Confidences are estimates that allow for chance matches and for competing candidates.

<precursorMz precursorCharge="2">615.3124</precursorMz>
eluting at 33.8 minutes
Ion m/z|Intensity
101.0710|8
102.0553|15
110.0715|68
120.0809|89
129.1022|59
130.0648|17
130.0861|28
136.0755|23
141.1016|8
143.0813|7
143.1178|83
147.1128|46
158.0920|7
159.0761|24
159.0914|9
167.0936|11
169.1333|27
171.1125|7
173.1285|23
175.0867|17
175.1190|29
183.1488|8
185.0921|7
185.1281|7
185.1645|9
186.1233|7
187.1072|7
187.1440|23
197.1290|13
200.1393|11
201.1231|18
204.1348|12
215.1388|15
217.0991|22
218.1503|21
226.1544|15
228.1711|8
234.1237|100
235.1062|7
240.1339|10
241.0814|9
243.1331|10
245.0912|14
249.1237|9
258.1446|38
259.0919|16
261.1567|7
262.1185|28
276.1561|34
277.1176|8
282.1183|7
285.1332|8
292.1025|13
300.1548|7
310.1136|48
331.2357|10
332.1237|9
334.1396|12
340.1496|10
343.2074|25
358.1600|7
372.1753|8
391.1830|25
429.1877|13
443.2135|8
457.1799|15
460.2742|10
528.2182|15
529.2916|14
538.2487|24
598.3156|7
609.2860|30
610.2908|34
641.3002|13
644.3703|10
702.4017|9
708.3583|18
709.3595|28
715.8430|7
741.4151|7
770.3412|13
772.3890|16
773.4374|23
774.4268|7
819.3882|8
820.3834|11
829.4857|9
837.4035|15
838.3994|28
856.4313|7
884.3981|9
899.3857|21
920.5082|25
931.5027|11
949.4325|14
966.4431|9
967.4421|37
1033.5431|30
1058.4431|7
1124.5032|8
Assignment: DGHFALEELAK
ID confidence: 99%
Mods: none | Molecular formula: C55H84N14O18 | Error: +1.2 ppm | Explained intensity: 33% | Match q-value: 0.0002 | From protein: Uroporphyrinogen decarboxylase (UROD, A0A3Q2I0X0) | Protein positions: 356-366 | Protein's organism: Equus caballus | Neutral mass: 1228.610 Da | Residues whose order the peaks leave open: D1-G2
Peaks accounted for:
ion	m/z
y1	147.1128
y2	218.1503
y3	331.2357
y4	460.2742
y6	702.4017
y7	773.4374
y8	920.5082
y9 2+	529.2916
b3	310.1136
b4	457.1799
b5	528.2182
b6	641.3002
b7	770.3412
b8	899.3857
y1-H2O	129.1022
y1-NH3	130.0861
y2-H2O	200.1393
y2-NH3	201.1231
b3-H2O	292.1025
a3	282.1183
a4	429.1877
int LEE	372.1753
int ALEE	443.2135
immonium E	102.0553
immonium H	110.0715
immonium F	120.0809

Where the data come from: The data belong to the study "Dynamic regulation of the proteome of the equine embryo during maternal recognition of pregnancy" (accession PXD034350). Organism of origin: Equus caballus. The sample: material: embryo (conceptus). Proteins were cut into peptides with trypsin. Instrument and fragmentation method: Q Exactive HF, HCD.